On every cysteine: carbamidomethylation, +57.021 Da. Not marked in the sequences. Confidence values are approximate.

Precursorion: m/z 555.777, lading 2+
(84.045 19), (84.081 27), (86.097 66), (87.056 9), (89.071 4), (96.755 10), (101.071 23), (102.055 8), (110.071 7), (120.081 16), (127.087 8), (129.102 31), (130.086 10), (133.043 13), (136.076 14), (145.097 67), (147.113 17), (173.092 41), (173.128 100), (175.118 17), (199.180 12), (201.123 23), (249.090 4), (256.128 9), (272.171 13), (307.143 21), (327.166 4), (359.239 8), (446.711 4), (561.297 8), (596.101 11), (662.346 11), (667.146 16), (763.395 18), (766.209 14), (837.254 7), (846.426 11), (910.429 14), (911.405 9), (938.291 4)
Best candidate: SIM[+15.9949]TTSDIAR - 0.99
Calculated monoisotopic mass: 1109.5387 Da
Matched intensity: 38%
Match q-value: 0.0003
Neutral mass: 1109.539 Da
Assignments:
imm. L/I	86.097
a2	173.128
y1	175.118
b2	201.123
y3	359.239
y8-H2O^2	446.711
y5	561.297
y6	662.346
y7	763.395
y8-CH4SO	846.426
y8	910.429

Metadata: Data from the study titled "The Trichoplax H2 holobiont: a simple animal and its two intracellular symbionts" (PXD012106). Source species: Trichoplax sp. H2. Digested with trypsin. Mass spectrometer: Q Exactive. Fragmentation method: HCD.